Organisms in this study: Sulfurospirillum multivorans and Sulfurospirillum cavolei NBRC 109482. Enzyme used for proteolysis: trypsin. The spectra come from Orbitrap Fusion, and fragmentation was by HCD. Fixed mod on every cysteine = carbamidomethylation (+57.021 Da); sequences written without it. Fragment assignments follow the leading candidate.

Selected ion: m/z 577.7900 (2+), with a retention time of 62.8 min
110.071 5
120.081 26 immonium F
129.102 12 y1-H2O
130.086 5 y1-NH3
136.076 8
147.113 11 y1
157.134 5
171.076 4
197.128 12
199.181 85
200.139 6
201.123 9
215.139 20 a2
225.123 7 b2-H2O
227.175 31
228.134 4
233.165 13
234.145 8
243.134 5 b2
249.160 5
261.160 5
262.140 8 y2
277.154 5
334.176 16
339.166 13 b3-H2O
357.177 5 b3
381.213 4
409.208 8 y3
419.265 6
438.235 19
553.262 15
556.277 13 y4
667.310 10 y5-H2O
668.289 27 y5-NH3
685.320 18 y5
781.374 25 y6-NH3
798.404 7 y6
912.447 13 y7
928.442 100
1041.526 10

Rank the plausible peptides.
ELNIEFFDK [very high, 99%]
Apparently also in the isolation window: LIFLDDGFSK, charge 2, m/z 577.81; its peaks: 227.175 (b2), 234.145 (y2), 381.213 (y3), 438.235 (y4), 553.262 (y5), 928.442 (y8), 1041.526 (y9)